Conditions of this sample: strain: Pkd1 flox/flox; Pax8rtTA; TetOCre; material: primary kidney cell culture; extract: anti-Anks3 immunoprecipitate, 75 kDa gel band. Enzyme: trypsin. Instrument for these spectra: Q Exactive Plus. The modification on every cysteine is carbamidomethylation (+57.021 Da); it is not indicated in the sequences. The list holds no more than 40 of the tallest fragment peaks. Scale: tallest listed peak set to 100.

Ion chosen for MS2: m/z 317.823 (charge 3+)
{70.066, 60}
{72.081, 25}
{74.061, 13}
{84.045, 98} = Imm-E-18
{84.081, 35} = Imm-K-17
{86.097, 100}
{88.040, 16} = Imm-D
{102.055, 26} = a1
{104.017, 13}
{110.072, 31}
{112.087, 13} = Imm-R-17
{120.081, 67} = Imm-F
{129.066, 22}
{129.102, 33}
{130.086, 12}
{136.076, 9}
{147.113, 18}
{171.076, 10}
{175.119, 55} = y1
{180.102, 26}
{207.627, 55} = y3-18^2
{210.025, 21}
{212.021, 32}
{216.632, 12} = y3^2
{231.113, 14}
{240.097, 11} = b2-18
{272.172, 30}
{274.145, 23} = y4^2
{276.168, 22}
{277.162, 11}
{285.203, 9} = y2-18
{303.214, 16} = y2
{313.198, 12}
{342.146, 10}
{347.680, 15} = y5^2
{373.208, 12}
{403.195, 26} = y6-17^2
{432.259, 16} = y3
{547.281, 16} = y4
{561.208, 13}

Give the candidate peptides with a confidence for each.
EQFDEKR
Estimated probability: 99%

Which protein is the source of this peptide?
Poly(A)-specific ribonuclease PARN (Parn, Q8VDG3), residues 144 to 150.

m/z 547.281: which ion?
The ion at m/z 547.281 is y4, corresponding to the last 4 residues (DEKR), charge 1+.

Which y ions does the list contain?
y1, y2, y3, y4 and y5.

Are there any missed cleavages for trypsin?
1 missed: after K6.